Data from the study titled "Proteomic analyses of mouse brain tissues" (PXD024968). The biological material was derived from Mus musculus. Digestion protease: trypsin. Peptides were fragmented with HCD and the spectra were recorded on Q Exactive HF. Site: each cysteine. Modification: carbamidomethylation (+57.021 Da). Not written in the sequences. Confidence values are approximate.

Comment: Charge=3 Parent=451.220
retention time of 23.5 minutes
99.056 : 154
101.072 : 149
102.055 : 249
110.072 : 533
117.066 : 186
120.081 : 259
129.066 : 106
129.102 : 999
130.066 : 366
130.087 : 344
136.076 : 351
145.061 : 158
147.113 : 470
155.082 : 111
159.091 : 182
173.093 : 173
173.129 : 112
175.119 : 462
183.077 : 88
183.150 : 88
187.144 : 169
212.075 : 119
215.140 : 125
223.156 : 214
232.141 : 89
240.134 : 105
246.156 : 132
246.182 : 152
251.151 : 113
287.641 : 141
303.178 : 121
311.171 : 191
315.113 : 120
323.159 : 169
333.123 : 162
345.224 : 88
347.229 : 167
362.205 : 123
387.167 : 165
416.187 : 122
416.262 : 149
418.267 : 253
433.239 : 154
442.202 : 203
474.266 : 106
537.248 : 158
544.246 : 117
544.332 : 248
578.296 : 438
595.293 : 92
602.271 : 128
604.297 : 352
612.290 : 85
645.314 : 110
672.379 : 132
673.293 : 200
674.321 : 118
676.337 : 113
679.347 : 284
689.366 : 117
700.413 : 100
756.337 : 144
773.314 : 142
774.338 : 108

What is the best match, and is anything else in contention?
GSDRWATCATVK, 0.99

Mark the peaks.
{"129.10": "y(1)-H2O", "147.11": "y(1)", "578.30": "y(5)", "604.30": "y(10)++", "130.09": "y(1)-NH3", "679.35": "y(6)", "418.27": "y(4)", "673.29": "b(6)", "117.07": "a(2)", "159.09": "imm(W)", "347.23": "y(3)", "333.12": "internal ATC", "145.06": "b(2)", "246.18": "y(2)", "756.34": "b(7)-H2O", "602.27": "b(5)", "416.19": "b(4)", "315.11": "internal ATC-H2O", "645.31": "a(6)", "774.34": "b(7)", "595.29": "y(10)-H2O++"}

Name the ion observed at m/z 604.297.
m/z 604.297, ion y(10)++, the last 10 residues (DRWATCATVK), charge 2+.

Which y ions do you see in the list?
y1, y2, y3, y4, y5, y6 and y10.

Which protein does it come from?
Titin (Ttn, A2ASS6), residues 23880 to 23891.